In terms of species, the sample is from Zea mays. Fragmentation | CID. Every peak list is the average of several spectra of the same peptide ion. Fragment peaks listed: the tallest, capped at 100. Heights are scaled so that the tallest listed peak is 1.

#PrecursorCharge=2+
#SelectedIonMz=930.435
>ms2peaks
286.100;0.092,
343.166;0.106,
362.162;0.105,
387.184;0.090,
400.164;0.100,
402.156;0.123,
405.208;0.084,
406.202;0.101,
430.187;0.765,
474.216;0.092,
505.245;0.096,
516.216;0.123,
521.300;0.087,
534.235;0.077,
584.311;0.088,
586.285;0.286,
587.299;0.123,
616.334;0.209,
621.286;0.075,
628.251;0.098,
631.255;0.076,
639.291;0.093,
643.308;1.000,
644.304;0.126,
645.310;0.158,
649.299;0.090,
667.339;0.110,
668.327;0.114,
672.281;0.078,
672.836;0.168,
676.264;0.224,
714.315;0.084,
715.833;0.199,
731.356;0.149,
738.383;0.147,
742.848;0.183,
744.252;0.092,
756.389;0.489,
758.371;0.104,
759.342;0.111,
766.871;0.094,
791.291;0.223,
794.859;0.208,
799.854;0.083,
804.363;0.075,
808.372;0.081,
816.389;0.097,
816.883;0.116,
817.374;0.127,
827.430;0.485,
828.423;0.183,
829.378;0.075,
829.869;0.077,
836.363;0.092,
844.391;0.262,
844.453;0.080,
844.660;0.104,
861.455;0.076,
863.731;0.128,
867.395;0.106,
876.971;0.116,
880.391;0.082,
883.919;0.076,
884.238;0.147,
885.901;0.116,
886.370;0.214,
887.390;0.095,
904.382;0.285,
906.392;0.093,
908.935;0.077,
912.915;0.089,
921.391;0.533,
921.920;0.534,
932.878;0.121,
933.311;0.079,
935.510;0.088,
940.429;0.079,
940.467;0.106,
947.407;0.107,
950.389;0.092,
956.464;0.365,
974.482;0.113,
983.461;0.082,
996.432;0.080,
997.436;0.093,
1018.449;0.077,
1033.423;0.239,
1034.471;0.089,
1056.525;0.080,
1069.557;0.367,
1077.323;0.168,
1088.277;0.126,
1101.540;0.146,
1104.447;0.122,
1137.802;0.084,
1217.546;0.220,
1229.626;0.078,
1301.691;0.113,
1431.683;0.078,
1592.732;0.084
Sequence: TAVDSSDDLEALGRPENA (prob. 99%)
Modifications: none | Chemical formula: C75H122N22O33 | Monoisotopic mass: 1858.8545 Da | Cleavages seen: 13 of 17 | Order taken from the database: T1-A2, S6-D7, P15-N17
Peak identities: 430.187: y_4 | 586.285: y_5 | 643.308: y_6 | 756.389: y_7 | 827.430: y_8 | 956.464: y_9 | 1069.557: y_10 | 794.859: y_15^2 | 844.391: y_16^2 | 387.184: b_4 | 474.216: b_5 | 676.264: b_7 | 791.291: b_8 | 904.382: b_9 | 1033.423: b_10 | 1104.447: b_11 | 1217.546: b_12 | 715.833: b_14^2 | 885.901: b_17^2 | 738.383: y_7-18 | 886.370: b_9-18 | 921.920: p-17^2 | 644.304: y_6 M+1 | 828.423: y_8 M+1